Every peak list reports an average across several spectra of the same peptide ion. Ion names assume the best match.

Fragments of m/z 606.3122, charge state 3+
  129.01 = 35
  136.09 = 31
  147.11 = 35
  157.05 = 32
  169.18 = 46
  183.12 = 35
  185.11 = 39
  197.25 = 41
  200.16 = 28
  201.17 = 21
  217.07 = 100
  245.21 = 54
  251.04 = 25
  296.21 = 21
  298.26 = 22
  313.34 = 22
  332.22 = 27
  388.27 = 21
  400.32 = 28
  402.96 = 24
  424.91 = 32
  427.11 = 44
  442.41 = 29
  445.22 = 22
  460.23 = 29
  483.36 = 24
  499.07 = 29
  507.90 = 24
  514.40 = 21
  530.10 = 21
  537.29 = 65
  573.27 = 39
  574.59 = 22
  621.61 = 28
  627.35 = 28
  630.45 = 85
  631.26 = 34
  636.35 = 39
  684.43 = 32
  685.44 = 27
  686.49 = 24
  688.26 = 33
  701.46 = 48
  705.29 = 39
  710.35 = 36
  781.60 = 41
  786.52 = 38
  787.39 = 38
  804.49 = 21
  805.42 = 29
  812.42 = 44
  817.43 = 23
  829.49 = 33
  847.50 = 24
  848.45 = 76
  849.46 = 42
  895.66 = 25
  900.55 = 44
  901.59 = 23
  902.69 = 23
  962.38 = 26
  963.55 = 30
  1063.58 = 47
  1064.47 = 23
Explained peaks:
147.11,y1
332.22,y3
460.23,y4
573.27,y5
701.46,y6
829.49,y7
900.55,y8
705.29,b7
804.49,b8
402.96,b8++
129.01,y1-H2O
200.16,y2-H2O
901.59,y8 isotope
Peptide matches:
#1 EM[+15.9949]NGSLGVLAQQLQNAK: 99%
Chemical formula: C75H129N23O27S
Theoretical neutral mass: 1815.9149 Da
Protein match: Uncharacterized protein YiaF (yiaF, P0ADK0)
Species: Escherichia coli
Stretches of unproven order: E1-G7, N15-A16

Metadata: Sample origin: Escherichia coli. Fragmentation by HCD. Expect fragment mass errors of up to 0.5 m/z.